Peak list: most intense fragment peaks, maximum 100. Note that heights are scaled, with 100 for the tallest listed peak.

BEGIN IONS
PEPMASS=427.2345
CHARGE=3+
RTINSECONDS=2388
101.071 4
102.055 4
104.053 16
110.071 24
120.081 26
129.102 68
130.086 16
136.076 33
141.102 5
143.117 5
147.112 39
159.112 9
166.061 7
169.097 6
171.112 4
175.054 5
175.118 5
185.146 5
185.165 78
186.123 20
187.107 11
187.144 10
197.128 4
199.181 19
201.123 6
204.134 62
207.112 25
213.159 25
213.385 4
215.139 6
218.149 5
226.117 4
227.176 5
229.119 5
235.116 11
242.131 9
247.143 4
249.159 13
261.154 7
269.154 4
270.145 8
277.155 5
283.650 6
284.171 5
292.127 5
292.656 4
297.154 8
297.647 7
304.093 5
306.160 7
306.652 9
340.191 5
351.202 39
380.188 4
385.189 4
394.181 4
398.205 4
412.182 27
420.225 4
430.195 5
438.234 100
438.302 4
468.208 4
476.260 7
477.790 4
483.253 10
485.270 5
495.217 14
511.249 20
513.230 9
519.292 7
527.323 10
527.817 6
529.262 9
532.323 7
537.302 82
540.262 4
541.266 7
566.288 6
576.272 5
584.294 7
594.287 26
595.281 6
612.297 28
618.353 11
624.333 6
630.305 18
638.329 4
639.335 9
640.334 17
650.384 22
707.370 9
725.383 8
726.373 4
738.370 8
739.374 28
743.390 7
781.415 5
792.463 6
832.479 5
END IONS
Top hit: EGKDVTIVSFGK
Conf.: very high
PTMs: none | Molecular formula: C57H94N14O19 | Calculated monoisotopic mass: 1278.6820 Da | Precursor error: -0.2 ppm | Backbone bonds with an ion: 8 of 11 | Observed mass: 1278.682 Da | Stretches of unproven order: E1-D4
Annotation: 102.055 a1+, 120.081 imm F, 129.102 y1-H2O+, 130.086 y1-NH3+, 147.112 y1+, 185.165 internal-IV-CO, 186.123 y2-H2O+, 187.107 y2-NH3+, 187.144 internal-TI-CO, 197.128 internal-TI-H2O, 201.123 internal-VT, 204.134 y2+, 213.159 internal-IV, 215.139 internal-TI, 269.154 y5++, 292.127 internal-SFG, 297.154 b3-H2O+, 306.652 b6-H2O++, 351.202 y3+, 412.182 b4-H2O+, 420.225 y4-H2O+, 430.195 b4+, 438.234 y4+, 511.249 b5-H2O+, 519.292 y5-H2O+, 529.262 b5+, 537.302 y5+, 612.297 b6-H2O+, 630.305 b6+, 650.384 y6+, 725.383 b7-H2O+, 726.373 b7-NH3+, 743.390 b7+

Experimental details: The sample derives from Maribacter sp. MAR_2009_72. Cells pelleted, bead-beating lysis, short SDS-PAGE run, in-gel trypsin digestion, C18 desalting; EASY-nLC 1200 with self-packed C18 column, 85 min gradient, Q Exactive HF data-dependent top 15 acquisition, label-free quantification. The sample: strain: MAR_2009_72 (DSM 29384); material: cells; medium: HaHa_100V with 0.3 g/L casamino acids; treatment: galactose; dose: 2 g/L; time: harvest at OD600 0.25. Cleavage enzyme: trypsin. Fragmentation was carried out by HCD, with Q Exactive HF as the instrument.